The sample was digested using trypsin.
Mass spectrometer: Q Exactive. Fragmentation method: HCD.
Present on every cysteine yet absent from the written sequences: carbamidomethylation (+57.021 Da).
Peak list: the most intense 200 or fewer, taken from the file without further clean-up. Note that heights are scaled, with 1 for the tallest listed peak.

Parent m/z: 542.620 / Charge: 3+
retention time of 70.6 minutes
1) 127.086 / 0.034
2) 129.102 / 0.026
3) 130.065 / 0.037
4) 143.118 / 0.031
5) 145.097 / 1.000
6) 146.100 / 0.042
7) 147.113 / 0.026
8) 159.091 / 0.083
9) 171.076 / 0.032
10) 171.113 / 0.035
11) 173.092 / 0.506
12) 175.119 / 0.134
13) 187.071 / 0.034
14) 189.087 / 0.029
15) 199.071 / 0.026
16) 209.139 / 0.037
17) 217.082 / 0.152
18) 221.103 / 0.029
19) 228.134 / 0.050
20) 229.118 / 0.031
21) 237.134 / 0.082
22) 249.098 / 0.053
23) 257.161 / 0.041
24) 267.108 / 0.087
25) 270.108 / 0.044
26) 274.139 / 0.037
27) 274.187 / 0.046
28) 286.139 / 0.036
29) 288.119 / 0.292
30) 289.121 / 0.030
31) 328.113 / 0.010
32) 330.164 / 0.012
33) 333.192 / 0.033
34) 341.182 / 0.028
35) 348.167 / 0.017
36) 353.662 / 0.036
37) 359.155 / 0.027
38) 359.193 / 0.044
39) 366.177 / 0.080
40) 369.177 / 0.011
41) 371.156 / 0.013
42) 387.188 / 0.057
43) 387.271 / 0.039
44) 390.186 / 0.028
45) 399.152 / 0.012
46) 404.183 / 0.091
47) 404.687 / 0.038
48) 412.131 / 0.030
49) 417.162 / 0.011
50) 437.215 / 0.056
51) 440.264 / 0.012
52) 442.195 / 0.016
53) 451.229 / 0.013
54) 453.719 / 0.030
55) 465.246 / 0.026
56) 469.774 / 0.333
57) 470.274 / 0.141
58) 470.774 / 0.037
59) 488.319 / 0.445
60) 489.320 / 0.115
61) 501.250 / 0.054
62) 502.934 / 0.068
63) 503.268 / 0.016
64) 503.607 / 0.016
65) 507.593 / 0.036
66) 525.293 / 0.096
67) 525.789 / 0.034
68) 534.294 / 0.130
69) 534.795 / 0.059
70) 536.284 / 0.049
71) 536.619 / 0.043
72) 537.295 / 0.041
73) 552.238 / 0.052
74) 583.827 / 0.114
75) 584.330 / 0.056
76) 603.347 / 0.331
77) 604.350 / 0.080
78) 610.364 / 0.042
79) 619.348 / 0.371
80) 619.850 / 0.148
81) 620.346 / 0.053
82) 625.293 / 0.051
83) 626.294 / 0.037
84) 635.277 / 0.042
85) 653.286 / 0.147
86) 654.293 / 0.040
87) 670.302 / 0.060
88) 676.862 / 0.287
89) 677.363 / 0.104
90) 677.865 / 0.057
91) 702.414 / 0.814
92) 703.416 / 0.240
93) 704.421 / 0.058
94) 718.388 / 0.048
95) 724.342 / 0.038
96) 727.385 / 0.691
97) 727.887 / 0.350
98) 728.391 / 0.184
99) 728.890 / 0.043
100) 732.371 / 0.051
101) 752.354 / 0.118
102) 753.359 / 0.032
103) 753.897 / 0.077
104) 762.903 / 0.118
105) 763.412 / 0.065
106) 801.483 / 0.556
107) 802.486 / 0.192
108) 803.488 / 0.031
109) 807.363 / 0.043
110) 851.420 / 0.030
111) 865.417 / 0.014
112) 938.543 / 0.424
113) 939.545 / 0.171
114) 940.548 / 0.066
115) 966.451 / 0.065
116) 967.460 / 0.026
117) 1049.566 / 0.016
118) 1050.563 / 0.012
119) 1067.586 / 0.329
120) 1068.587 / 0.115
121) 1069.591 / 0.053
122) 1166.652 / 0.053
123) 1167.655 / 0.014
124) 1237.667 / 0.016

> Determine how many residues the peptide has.
It contains 15 residues.

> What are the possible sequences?
TATDAVEHVVDTIVR, very high

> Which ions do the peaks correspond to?
a2 at 145.097; y6 at 702.414; y13²⁺ at 727.385; y7 at 801.483; b2 at 173.092; y4 at 488.319; y8 at 938.543; y11²⁺ at 619.348; y13²⁺ isotope at 727.887; y8²⁺ at 469.774; y5 at 603.347; y9 at 1067.586; internal-ATD at 288.119; y12²⁺ at 676.862; y6 isotope at 703.416; y7 isotope at 802.486; y13²⁺ 2nd isotope at 728.391; y8 isotope at 939.545; internal-TD at 217.082; y11²⁺ isotope at 619.850; y8²⁺ isotope at 470.274; y1 at 175.119; y9²⁺ at 534.294; y14²⁺ at 762.903; y9 isotope at 1068.587; y4 isotope at 489.320; y10²⁺ at 583.827; y12²⁺ isotope at 677.363; y9-H2O²⁺ at 525.293; b8-H2O²⁺ at 404.183; internal-EH at 267.108; internal-HV at 237.134; y5 isotope at 604.350; internal-VEH at 366.177; y14-H2O²⁺ at 753.897; y8 2nd isotope at 940.548; b7-H2O at 670.302; y9²⁺ isotope at 534.795; y6 2nd isotope at 704.421; internal-TDAV at 387.188; y12²⁺ 2nd isotope at 677.865; internal-AVEH at 437.215; y10²⁺ isotope at 584.330; internal-EH-H2O at 249.098; y11²⁺ 2nd isotope at 620.346; y10 at 1166.652; y9 2nd isotope at 1069.591; y2 at 274.187; internal-ATD-H2O at 270.108; y13²⁺ 3rd isotope at 728.890; b8-H2O at 807.363; a2 isotope at 146.100; y2-NH3 at 257.161; y3 at 387.271; b8-H2O²⁺ isotope at 404.687; b3 at 274.139; y8²⁺ 2nd isotope at 470.774; internal-HV-CO at 209.139; internal-DAV at 286.139; internal-AV at 171.113; internal-DA at 187.071; internal-VE at 229.118; y7 2nd isotope at 803.488; internal-AV-CO at 143.118; internal-ATD isotope at 289.121; b9-H2O²⁺ at 453.719; internal-TD-CO at 189.087; internal-ATDA at 359.155; internal-VEHV at 465.246; internal-TD-H2O at 199.071; internal-VEH-H2O at 348.167; b5-H2O at 442.195; y9-H2O at 1049.566; y10 isotope at 1167.655; internal-HVVD at 451.229; b4-H2O at 371.156; internal-DTI at 330.164; y9-H2O isotope at 1050.563

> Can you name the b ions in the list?
b2 and b3.

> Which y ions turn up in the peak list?
y1, y2, y3, y4, y5, y6, y7, y8, y9, y10, y11, y12, y13 and y14.